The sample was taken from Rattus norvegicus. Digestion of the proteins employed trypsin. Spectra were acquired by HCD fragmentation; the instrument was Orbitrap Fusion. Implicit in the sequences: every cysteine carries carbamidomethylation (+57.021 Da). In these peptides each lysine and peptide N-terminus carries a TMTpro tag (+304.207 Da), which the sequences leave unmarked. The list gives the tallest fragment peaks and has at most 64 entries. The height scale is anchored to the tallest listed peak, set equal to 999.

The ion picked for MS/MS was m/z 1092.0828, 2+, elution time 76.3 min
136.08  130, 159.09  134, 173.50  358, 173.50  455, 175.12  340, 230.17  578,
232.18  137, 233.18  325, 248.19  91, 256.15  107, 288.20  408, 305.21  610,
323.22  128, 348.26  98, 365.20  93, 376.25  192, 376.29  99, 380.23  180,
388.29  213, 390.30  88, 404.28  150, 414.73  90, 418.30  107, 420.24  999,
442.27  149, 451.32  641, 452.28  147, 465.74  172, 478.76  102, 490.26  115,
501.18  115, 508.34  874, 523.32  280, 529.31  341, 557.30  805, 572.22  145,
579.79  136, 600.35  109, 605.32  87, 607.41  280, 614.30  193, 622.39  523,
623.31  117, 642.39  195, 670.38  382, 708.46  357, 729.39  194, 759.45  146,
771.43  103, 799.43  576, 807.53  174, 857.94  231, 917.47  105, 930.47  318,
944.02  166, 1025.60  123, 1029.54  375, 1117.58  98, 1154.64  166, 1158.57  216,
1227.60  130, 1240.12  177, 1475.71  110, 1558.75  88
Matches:
1. DHIEMVESMVTVGK (prob. 99%)
Molecular formula: C82[13C]14H161N19[15N]4O29S2; Precursor error: -5.2 ppm; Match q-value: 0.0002; Species: Rattus norvegicus; Precursor neutral mass: 2182.151 Da; Residues the ladder does not order: none
Assigned peaks: b1 (420.24); y2 (508.34); b2 (557.30); y1 (451.32); whole tag (305.21); b4 (799.43); b3 (670.38); b6 (1029.54); y4 (708.46); a2 (529.31); b5 (930.47); y3 (607.41); b7 (1158.57); a3 (642.39); b8-H2O++ (614.30); y5 (807.53); y8 (1154.64); b7++ (579.79); b8-H2O (1227.60); y7 (1025.60); b8++ (623.31); b10 (1475.71); a4 (771.43); b11-H2O (1558.75)